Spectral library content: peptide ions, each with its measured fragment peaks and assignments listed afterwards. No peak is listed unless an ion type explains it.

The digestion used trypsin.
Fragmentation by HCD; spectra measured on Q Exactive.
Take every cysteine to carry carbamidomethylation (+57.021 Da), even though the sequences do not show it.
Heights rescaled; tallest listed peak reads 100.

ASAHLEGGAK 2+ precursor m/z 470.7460
101.108(3)(immonium K) 102.055(3)(immonium E) 110.072(58)(immonium H) 129.102(56)(y1-H2O) 130.086(42)(y1-NH3) 131.082(18)(a2)
141.066(8)(b2-H2O) 147.113(52)(y1) 159.077(16)(b2) 181.108(6)(int. AH-CO) 200.140(4)(y2-H2O) 209.104(20)(int. AH)
212.103(30)(b3-H2O) 215.139(4)(int. LE-CO) 218.150(8)(y2) 223.155(6)(int. HL-CO) 243.134(3)(int. LE) 251.149(12)(int. HL)
275.173(4)(y3) 278.123(5)(int. SAH-H2O) 296.135(9)(int. SAH) 315.129(4)(int. EGGA) 322.189(5)(int. AHL) 332.192(32)(y4)
339.177(19)(a4) 349.161(4)(b4-H2O) 356.193(100)(y7^2) 362.181(3)(int. HLE-H2O) 367.173(21)(b4) 380.193(3)(int. HLE)
391.711(33)(y8^2) 409.220(4)(int. SAHL) 426.221(5)(y9-H2O^2) 435.227(38)(y9^2) 443.225(7)(y5-H2O) 452.263(10)(a5)
461.236(38)(y5) 480.257(14)(b5) 574.320(82)(y6) 591.285(4)(b6-H2O) 609.299(9)(b6) 666.317(3)(b7)
705.327(5)(b8-H2O) 711.377(40)(y7) 723.342(22)(b8) 766.383(7)(a9) 776.367(3)(b9-H2O) 782.418(22)(y8)
794.376(10)(b9)
Confidence: high

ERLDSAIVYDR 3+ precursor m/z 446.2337
102.055(7)(a1) 136.076(16)(immonium Y) 175.119(57)(y1) 273.119(9)(y2-NH3) 286.151(5)(b2) 290.144(11)(y2)
436.183(10)(y3-NH3) 453.209(82)(y3) 514.263(15)(b4) 552.277(100)(y4) 583.283(18)(b5-H2O) 601.296(30)(b5)
644.336(39)(a6) 654.322(7)(b6-H2O) 665.357(20)(y5) 672.331(79)(b6) 757.419(21)(a7) 785.415(30)(b7)
Confidence: high